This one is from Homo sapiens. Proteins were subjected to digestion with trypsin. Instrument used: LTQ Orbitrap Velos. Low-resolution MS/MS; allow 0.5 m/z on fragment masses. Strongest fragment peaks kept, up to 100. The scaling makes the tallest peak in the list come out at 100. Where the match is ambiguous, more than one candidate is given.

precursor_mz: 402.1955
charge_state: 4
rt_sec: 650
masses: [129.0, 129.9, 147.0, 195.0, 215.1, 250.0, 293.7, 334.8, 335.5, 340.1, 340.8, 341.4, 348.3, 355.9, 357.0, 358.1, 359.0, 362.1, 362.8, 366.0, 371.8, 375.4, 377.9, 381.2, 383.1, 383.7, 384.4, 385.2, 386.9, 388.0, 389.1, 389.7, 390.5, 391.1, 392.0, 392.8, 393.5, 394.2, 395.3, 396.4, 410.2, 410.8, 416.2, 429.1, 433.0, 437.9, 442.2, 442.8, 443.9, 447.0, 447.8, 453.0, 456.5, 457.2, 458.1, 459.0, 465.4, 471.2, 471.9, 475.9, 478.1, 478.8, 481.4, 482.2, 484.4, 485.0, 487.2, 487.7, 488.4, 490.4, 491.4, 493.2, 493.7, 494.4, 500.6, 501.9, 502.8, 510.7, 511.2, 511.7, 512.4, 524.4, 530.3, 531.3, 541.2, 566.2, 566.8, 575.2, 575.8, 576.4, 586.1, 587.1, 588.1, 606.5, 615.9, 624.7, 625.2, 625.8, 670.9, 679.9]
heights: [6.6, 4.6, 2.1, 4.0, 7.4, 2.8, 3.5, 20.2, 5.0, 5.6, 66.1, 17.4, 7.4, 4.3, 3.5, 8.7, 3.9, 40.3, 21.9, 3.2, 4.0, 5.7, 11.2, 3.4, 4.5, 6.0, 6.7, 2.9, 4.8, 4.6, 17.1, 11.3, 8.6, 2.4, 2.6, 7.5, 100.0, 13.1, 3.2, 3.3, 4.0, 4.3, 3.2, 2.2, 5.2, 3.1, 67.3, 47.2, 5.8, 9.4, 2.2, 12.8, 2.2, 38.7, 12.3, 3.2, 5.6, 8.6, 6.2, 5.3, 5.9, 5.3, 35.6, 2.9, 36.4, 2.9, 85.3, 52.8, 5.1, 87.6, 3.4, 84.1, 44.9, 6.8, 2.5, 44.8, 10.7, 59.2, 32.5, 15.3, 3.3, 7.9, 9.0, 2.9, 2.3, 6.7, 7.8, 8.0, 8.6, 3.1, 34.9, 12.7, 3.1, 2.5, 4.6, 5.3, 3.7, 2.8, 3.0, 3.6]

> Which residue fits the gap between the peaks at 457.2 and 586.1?
With a residue mass of 129.0, glutamate (E) matches the gap of 128.9.

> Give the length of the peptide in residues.
13 amino acid residues.

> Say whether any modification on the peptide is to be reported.
No, nothing to report.

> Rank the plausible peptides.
{"HGYVEHSVRYQCK": "99%"}

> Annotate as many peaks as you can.
541.2: y4; 442.2: y7^2; 510.7: y8^2; 575.8: y9^2; 471.2: y11^3; 490.4: y12^3; 195.0: b2; 358.1: b3; 457.2: b4; 586.1: b5; 362.1: b6^2; 453.0: b11^3; 458.1: b4+i; 587.1: b5+i

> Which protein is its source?
Haptoglobin (HP, P00738), residues 41 to 53.